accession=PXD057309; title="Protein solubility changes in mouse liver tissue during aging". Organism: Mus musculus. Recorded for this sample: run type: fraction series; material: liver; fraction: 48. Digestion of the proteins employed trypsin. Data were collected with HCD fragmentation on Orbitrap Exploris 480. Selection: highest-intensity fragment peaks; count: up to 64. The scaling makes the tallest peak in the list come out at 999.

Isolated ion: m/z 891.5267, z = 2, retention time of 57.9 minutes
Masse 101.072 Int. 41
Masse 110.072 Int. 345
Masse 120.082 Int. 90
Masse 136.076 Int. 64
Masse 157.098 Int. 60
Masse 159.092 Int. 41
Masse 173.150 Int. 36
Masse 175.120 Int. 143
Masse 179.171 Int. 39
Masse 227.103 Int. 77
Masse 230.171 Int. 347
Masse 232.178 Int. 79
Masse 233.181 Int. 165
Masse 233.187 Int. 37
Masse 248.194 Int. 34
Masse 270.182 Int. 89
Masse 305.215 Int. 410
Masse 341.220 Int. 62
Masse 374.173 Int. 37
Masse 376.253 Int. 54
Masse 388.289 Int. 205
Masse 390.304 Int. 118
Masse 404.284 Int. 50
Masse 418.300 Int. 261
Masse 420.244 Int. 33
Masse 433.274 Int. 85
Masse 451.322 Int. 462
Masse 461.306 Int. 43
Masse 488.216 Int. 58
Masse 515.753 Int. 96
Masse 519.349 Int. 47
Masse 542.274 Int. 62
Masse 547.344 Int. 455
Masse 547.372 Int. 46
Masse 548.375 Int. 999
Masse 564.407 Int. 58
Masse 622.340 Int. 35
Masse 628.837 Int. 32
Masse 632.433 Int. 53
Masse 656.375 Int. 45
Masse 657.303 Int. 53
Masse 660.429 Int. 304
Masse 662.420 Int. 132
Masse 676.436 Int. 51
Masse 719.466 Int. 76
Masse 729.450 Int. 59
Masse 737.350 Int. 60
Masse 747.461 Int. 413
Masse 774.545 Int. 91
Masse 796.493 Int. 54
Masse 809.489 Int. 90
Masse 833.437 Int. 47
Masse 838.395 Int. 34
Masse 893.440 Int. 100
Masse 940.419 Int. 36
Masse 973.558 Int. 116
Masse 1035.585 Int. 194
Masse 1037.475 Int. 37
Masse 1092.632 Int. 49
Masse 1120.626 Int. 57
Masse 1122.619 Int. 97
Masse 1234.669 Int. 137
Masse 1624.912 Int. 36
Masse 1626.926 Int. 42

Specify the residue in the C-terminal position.
Lysine, written K.

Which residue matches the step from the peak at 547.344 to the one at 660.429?
The separation is 113.085, consistent with leucine or isoleucine (L/I) at residue mass 113.084.

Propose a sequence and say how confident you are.
(tmtpro)-LELSPEFNPK(tmtpro)
Probability correct: 99%

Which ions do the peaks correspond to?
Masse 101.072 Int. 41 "unknown"
Masse 110.072 Int. 345 "unknown"
Masse 120.082 Int. 90 "immonium F"
Masse 136.076 Int. 64 "unknown"
Masse 157.098 Int. 60 "unknown"
Masse 159.092 Int. 41 "unknown"
Masse 173.150 Int. 36 "unknown"
Masse 175.120 Int. 143 "unknown"
Masse 179.171 Int. 39 "unknown"
Masse 227.103 Int. 77 "internal-PE"
Masse 230.171 Int. 347 "unknown"
Masse 232.178 Int. 79 "unknown"
Masse 233.181 Int. 165 "unknown"
Masse 233.187 Int. 37 "unknown"
Masse 248.194 Int. 34 "unknown"
Masse 270.182 Int. 89 "unknown"
Masse 305.215 Int. 410 "intact tag"
Masse 341.220 Int. 62 "unknown"
Masse 374.173 Int. 37 "internal-PEF"
Masse 376.253 Int. 54 "unknown"
Masse 388.289 Int. 205 "unknown"
Masse 390.304 Int. 118 "a1"
Masse 404.284 Int. 50 "unknown"
Masse 418.300 Int. 261 "b1"
Masse 420.244 Int. 33 "unknown"
Masse 433.274 Int. 85 "unknown"
Masse 451.322 Int. 462 "y1"
Masse 461.306 Int. 43 "unknown"
Masse 488.216 Int. 58 "internal-PEFN"
Masse 515.753 Int. 96 "unknown"
Masse 519.349 Int. 47 "a2"
Masse 542.274 Int. 62 "unknown"
Masse 547.344 Int. 455 "b2"
Masse 547.372 Int. 46 "unknown"
Masse 548.375 Int. 999 "y2"
Masse 564.407 Int. 58 "unknown"
Masse 622.340 Int. 35 "unknown"
Masse 628.837 Int. 32 "unknown"
Masse 632.433 Int. 53 "a3"
Masse 656.375 Int. 45 "unknown"
Masse 657.303 Int. 53 "unknown"
Masse 660.429 Int. 304 "b3"
Masse 662.420 Int. 132 "y3"
Masse 676.436 Int. 51 "unknown"
Masse 719.466 Int. 76 "a4"
Masse 729.450 Int. 59 "b4-H2O"
Masse 737.350 Int. 60 "unknown"
Masse 747.461 Int. 413 "b4"
Masse 774.545 Int. 91 "unknown"
Masse 796.493 Int. 54 "unknown"
Masse 809.489 Int. 90 "y4"
Masse 833.437 Int. 47 "unknown"
Masse 838.395 Int. 34 "unknown"
Masse 893.440 Int. 100 "unknown"
Masse 940.419 Int. 36 "unknown"
Masse 973.558 Int. 116 "b6"
Masse 1035.585 Int. 194 "y6"
Masse 1037.475 Int. 37 "unknown"
Masse 1092.632 Int. 49 "a7"
Masse 1120.626 Int. 57 "b7"
Masse 1122.619 Int. 97 "y7"
Masse 1234.669 Int. 137 "b8"
Masse 1624.912 Int. 36 "unknown"
Masse 1626.926 Int. 42 "unknown"

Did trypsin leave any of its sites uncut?
None present.

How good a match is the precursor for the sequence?
theoretical_mz=891.5183; error=+9.4 ppm.

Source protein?
Cadherin-like and PC-esterase domain containing 1 (Cped1, B2RX70), residues 579 to 588.